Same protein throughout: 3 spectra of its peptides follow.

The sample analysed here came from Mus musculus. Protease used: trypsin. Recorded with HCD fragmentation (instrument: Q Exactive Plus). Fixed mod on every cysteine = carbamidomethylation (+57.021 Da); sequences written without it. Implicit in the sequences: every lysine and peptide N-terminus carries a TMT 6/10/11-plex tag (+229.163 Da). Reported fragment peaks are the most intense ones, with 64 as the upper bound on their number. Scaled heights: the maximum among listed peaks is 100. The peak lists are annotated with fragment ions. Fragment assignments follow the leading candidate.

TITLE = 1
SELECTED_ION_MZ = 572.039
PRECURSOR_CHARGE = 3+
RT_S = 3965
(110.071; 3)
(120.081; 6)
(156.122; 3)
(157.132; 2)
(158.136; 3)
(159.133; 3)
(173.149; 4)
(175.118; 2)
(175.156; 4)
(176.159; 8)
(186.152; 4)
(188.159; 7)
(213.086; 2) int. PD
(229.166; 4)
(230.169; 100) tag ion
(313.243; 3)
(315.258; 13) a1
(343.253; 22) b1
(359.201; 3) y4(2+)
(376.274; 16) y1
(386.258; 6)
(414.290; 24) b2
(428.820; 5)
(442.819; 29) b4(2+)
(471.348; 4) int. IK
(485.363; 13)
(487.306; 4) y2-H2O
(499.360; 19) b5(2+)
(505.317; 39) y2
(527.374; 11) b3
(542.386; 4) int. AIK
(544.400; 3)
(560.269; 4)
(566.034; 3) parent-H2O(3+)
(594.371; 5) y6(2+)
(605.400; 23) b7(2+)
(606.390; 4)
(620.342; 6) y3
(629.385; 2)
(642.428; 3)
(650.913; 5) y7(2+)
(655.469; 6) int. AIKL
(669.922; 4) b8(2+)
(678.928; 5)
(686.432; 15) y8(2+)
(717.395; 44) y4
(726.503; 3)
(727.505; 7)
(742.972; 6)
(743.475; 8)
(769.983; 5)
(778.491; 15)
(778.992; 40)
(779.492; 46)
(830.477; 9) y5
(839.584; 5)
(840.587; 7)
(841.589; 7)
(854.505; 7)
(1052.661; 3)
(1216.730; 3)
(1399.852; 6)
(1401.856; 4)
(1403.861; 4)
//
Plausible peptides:
1. LAIKLPDEK [99%]

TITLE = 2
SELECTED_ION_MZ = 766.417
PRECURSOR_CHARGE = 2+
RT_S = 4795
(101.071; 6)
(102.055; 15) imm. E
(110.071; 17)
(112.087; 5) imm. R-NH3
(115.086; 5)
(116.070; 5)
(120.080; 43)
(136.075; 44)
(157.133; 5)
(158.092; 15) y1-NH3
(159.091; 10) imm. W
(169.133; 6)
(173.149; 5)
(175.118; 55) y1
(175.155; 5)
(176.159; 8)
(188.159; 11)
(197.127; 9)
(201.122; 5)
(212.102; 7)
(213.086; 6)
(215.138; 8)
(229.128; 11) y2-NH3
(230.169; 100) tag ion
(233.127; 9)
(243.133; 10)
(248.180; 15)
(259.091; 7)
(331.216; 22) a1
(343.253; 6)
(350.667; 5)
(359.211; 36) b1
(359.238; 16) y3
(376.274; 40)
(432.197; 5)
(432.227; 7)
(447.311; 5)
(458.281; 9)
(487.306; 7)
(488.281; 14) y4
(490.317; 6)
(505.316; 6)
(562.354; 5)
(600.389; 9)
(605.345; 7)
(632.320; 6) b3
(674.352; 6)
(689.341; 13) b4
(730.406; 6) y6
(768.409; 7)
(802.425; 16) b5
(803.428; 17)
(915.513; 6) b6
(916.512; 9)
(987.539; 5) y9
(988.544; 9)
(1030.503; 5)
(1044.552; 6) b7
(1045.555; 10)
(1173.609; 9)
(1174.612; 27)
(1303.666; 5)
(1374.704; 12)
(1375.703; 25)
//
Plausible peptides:
1. EWSGLLEELAR [99%]

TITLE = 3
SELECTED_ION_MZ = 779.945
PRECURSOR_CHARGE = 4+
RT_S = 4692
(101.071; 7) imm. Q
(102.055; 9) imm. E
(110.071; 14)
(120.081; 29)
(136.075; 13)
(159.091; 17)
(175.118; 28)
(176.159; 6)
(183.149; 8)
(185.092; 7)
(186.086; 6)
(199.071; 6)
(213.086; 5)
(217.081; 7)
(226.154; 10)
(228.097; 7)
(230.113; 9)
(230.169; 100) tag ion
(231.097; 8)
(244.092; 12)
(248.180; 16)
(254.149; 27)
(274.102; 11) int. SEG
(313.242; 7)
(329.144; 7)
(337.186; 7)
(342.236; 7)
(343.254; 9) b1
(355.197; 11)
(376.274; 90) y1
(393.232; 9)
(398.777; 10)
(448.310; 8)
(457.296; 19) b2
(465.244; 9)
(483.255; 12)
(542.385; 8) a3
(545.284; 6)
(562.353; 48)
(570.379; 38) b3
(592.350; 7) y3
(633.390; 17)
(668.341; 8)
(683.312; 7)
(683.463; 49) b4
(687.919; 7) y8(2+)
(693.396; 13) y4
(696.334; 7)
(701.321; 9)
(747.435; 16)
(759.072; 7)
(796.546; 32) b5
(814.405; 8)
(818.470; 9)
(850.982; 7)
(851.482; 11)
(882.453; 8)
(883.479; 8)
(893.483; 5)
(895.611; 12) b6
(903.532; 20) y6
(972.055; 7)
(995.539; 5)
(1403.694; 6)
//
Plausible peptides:
1. LNIIIVSEGAIDM[Oxidation]QNKPITSEK [99%]

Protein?
ATP-dependent 6-phosphofructokinase, platelet type (Pfkp, Q9WUA3).

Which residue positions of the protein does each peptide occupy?
EWSGLLEELAR (139-149), LNIIIVSEGAIDMQNKPITSEK (265-286), LAIKLPDEK (396-404).

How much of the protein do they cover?
Sequence coverage is 5% (42 of 784 residues).